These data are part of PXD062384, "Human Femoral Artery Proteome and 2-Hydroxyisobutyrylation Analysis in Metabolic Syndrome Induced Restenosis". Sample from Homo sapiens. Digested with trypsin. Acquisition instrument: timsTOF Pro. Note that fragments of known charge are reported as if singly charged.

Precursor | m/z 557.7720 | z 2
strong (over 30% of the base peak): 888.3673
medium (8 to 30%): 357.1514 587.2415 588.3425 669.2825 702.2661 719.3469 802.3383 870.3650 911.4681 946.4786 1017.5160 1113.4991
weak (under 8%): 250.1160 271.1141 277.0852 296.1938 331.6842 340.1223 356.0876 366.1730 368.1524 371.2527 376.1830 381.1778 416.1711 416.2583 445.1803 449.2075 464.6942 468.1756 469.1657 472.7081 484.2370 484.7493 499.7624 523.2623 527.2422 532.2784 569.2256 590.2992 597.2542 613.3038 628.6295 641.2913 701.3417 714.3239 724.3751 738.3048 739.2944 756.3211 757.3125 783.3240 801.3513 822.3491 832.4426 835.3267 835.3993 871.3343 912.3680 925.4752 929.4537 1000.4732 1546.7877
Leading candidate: LISVDTEHSN (very high, 99%)
Modified residues: none
Monoisotopic mass: 1113.5302 Da
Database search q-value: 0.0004
From protein: Ceruloplasmin (CP, P00450)
Organism: Homo sapiens
Order not fixed by the main ion series: S3-V4, T6-E7, H8-N10
Annotation: 296.1938 [b_3-18] | 340.1223 [y_3-17] | 357.1514 [y_3] | 469.1657 [y_4-17] | 569.2256 [y_5-18] | 587.2415 [y_5] | 702.2661 [y_6] | 783.3240 [y_7-18] | 870.3650 [y_8-18] | 871.3343 [y_8-17] | 888.3673 [y_8]